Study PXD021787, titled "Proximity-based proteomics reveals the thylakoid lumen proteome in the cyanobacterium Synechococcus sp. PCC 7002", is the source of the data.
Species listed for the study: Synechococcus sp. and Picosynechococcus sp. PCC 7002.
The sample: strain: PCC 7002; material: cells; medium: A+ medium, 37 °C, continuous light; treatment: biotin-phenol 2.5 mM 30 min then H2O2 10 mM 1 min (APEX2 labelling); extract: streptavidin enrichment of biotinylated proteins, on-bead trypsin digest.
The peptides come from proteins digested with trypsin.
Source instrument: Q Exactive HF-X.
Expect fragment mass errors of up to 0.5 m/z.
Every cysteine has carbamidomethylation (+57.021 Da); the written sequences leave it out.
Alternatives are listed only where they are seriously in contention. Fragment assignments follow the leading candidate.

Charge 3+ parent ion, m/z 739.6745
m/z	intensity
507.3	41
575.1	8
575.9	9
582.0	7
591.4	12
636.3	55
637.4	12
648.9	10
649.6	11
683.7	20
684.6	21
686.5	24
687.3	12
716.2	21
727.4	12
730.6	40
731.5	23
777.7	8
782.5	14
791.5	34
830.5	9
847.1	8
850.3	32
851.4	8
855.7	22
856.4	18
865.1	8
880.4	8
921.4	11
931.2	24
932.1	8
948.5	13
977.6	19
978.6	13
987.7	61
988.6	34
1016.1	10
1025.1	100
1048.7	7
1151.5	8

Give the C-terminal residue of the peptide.
That is arginine (R).

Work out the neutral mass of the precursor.
M = (m/z − 1.00728) × 3 = 2216.002 Da.

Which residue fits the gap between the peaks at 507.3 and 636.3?
A residue mass of 129.0, that of glutamate (E), matches the observed gap of 129.0.

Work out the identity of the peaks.
507.3 (y(4)) | 636.3 (y(5) +E) | 850.3 (y(7) +DV) | 921.4 (y(8) +A) | 1151.5 (y(10) +DD) | 1025.1 (y(17)++) | 716.2 (y(18)+++ +P) | 880.4 (b(8)) | 591.4 (b(10)++ +WD) | 648.9 (b(11)++ +D) | 684.6 (b(12)++ +A) | 791.5 (b(14)++ +DV) | 855.7 (b(15)++ +E) | 948.5 (b(17)++ +GQ) | 1016.1 (y(17)-H2O++) | 1048.7 (b(9)-H2O) | 782.5 (b(14)-H2O++) | 847.1 (b(15)-H2O++) | 637.4 (y(5) isotope) | 851.4 (y(7) isotope)

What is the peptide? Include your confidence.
{"APPEKDLEWDDADVEGQFR": 0.99}

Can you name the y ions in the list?
y4, y5, y7, y8, y10, y17 and y18.

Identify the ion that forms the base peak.
Assignment for m/z 1025.1: y(17)++, i.e. the last 17 residues (PEKDLEWDDADVEGQFR), charge 2+.

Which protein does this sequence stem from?
Leucine--tRNA ligase (leuS, B1XP90, Picosynechococcus sp.), residues 645 to 663; the same sequence is also encoded elsewhere (other genes: 1).